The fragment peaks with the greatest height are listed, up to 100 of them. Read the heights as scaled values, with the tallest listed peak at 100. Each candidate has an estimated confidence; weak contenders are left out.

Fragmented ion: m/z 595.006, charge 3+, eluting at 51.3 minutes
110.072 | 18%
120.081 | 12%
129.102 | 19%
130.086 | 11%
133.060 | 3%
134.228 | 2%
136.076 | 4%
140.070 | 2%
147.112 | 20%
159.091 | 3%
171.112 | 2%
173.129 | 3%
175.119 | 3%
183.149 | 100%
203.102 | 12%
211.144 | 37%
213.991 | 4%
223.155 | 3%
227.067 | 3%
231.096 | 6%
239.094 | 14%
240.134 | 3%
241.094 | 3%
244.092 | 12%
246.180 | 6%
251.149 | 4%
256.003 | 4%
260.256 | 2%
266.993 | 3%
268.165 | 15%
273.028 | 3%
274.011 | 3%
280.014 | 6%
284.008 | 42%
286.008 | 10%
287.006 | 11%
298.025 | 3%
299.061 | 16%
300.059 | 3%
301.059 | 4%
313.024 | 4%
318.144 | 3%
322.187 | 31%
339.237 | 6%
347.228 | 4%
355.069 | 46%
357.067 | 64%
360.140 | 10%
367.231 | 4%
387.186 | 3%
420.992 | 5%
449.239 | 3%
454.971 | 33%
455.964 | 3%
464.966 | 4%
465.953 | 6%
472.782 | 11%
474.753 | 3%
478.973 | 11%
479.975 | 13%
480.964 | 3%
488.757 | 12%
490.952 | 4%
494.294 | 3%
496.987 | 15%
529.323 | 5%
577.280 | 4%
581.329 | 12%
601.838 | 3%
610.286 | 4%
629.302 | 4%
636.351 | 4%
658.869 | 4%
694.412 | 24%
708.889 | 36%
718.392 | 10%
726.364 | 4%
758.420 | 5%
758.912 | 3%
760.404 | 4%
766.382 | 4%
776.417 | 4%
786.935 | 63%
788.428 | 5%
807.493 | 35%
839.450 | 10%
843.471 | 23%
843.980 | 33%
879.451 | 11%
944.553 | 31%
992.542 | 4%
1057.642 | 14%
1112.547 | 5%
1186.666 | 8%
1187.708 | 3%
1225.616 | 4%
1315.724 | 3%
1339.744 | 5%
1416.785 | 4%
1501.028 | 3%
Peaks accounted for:
- 147.112: y1 +K
- 246.180: y2 +V
- 347.228: y3 +T
- 494.294: y4 +F
- 581.329: y5 +S
- 694.412: y6 +I
- 807.493: y7 +I
- 944.553: y8 +H
- 472.782: y8++
- 1057.642: y9 +L
- 529.323: y9++
- 1315.724: y11 +EE
- 1416.785: y12 +T
- 708.889: y12++
- 758.420: y13++ +V
- 786.935: y14++ +G
- 843.471: y15++ +L
- 211.144: b2 +PL
- 268.165: b3 +G
- 367.231: b4 +V
- 726.364: b7 +TEE
- 839.450: b8 +L
- 488.757: b9++ +H
- 601.838: b11++ +II
- 129.102: y1-H2O
- 130.086: y1-NH3
- 636.351: b12-H2O++
- 760.404: b14-H2O++
- 183.149: a2
- 339.237: a4
- 171.112: internal-LG
- 203.102: internal-TE-CO
- 223.155: internal-LH-CO
- 231.096: internal-TE
- 251.149: internal-LH
- 360.140: internal-TEE
- 387.186: internal-GVTE
- 449.239: internal-ISFT
- 110.072: imm H
- 120.081: imm F
- 843.980: y15++ M+1
Proposed peptide: PLGVTEELHIISFTVK
P(correct): 99%
Other contenders: none
Modifications: none
Bonds covered: 14 of 15
Source protein: Signal transducer and activator of transcription 2 (STAT2, P52630)
Position in protein: 421-436
Precursor neutral mass: 1781.996 Da

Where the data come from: The sample analysed here came from Homo sapiens. How were the ions fragmented? By HCD.